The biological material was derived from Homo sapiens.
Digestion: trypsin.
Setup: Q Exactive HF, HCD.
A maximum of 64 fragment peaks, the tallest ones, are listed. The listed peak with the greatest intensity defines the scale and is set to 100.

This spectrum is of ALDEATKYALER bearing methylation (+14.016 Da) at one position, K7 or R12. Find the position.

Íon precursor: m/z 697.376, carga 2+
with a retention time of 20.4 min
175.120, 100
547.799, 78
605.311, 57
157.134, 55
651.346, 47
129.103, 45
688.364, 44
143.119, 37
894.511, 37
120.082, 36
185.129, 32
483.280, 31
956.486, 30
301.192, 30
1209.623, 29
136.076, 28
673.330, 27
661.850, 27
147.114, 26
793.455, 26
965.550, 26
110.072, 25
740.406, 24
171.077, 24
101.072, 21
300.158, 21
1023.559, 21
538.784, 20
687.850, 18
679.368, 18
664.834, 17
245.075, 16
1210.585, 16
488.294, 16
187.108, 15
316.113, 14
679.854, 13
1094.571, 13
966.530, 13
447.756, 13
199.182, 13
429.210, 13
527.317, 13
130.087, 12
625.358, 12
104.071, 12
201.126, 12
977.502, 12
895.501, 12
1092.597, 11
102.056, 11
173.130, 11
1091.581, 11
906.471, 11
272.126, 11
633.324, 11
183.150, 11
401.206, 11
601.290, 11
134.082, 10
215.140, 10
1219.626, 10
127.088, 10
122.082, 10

Looking at y1+ at 175.120, y4+ at 488.294 and y5+ at 651.346, the match is with K7, not with R12. The modification lies on K7, hence ALDEATK[Methyl]YALER.

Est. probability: 90%
Marked peaks:
175.12	y1+
488.29	y4+
651.35	y5+
793.46	y6+
894.51	y7+
447.76	y7++
965.55	y8+
483.28	y8++
1094.57	y9+
547.80	y9++
1209.62	y10+
605.31	y10++
661.85	y11++
185.13	b2+
300.16	b3+
601.29	b6+
906.47	b8+
977.50	b9+
1219.63	b11+
633.32	y5-H2O+
538.78	y9-H2O++
157.13	a2+
688.36	precursor-H2O++
102.06	imm E
136.08	imm Y